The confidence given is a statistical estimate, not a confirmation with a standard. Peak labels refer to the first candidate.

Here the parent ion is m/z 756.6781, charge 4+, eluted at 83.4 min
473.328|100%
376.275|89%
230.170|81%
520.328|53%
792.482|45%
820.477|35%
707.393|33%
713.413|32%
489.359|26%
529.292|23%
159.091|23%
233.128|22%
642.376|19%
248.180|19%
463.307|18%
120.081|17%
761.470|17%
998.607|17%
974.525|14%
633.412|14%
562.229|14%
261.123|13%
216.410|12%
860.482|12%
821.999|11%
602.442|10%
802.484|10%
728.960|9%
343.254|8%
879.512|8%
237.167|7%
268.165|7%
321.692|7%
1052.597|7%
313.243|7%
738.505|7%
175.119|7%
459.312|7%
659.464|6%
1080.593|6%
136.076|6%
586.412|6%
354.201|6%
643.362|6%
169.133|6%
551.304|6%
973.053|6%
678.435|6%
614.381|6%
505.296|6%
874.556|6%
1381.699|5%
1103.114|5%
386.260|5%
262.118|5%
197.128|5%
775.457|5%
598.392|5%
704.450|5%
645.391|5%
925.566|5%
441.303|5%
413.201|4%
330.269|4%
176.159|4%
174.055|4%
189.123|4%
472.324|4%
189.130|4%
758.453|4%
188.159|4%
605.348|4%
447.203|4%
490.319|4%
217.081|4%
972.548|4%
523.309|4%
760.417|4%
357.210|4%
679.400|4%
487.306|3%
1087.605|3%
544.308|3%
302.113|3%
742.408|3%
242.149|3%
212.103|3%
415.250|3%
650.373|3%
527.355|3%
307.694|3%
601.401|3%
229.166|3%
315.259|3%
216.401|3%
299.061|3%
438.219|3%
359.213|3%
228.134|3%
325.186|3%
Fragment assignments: y1 +K[TMT6plex] at 376.275 | y2 +P at 473.328 | y2 2+ at 237.167 | y3 +L at 586.412 | y5 +SE at 802.484 | y7 +PV at 998.607 | y8 2+ +K[TMT6plex] at 678.435 | y9 2+ +T at 728.960 | y10 2+ +W at 821.999 | y11 2+ +D at 879.512 | y12 2+ +W at 972.548 | b4 at 438.219 | b5 +L at 551.304 | b6 +V at 650.373 | b7 +G at 707.393 | b7 2+ at 354.201 | b8 +I at 820.477 | b10 +PY at 1080.593 | b12 +WD at 1381.699 | a5 at 523.309 | a7 at 679.400 | a8 at 792.482 | a10 at 1052.597 | int GIP at 268.165 | int GSLV at 357.210 | int PVSE at 413.201 | int PYW at 447.203 | int PYWD at 562.229 | int WTK[TMT6plex] at 645.391 | int DWTK[TMT6plex] at 760.417 | imm. Y at 136.076 | imm. W at 159.091 | tag ion at 230.170 | y12 2+ 13C at 973.053
Top candidate: RHGSLVGIPYWDWTK[TMT6plex]PVSELPK[TMT6plex]
Assignment confidence: 99%
Runners-up: -
Mods: a TMT 6/10/11-plex tag on K15 and a TMT 6/10/11-plex tag on K22
Chemical formula: C137[13C]8H221N33[15N]2O35
Calculated mass: 3022.6798 Da
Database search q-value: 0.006
From protein: Hemocyanin type 1 (A0A7R6RYX0)
Protein positions: 1765-1786
Observed mass: 3022.683 Da
Residues the ladder does not order: R1-S4, P9-Y10, P16-V17, S18-E19

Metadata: Taxon: Haliotis discus hannai. The study asks why abalone movement behaviour differs between day and night. Cerebral ganglia of Haliotis discus hannai were collected at midnight (group D) and noon (group L) and compared by TMT quantitative proteomics; the labelled peptide mix was fractionated into 10 fractions, each run once. Recorded for this sample: run type: fraction series; material: cerebral ganglion; time of day: 00:00 (group D) and 12:00 (group L) mixed in TMT set. Digestion protease: trypsin. Instrument = LTQ FT; fragmentation = HCD.